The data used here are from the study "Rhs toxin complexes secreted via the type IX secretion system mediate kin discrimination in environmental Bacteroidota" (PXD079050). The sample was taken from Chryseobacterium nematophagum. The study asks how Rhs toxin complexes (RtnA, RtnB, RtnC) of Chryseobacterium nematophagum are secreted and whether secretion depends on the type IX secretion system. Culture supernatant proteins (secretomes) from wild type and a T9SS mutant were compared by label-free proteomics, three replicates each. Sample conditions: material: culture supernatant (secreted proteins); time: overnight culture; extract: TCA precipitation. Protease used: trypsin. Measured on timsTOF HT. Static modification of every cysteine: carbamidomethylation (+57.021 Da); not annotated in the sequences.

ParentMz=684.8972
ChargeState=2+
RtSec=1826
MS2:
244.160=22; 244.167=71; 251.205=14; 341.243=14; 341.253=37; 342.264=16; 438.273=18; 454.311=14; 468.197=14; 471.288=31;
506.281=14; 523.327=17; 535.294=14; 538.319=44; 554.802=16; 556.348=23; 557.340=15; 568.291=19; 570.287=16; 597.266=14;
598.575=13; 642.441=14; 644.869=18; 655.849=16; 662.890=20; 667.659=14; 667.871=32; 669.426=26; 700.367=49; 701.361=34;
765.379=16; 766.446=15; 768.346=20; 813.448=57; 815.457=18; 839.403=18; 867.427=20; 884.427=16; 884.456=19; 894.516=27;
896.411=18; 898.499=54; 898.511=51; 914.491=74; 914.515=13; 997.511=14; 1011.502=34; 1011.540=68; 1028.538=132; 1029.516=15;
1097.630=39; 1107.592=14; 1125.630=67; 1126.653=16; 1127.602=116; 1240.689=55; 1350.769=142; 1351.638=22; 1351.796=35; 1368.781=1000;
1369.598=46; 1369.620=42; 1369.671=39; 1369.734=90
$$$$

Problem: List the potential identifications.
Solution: KLVNTINDNLPK
Confidence: 0.99

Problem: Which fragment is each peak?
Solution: 244.17: y2 | 341.25: b3 | 438.27: b4-NH3 | 471.29: y4 | 554.80: b10-NH3²⁺ | 556.35: b5 | 669.43: b6 | 700.37: y6 | 766.45: b7-NH3 | 813.45: y7 | 898.50: b8 | 914.49: y8 | 1011.50: y9-NH3 | 1028.54: y9 | 1097.63: a10 | 1125.63: b10 | 1127.60: y10 | 1240.69: y11 | 1368.78: prec

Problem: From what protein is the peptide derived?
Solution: DUF1801 domain-containing protein (D1632_00045, A0A3M7LF43), residues 25 to 36.

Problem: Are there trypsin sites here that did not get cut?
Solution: Cleavage was missed after K1, for a total of 1.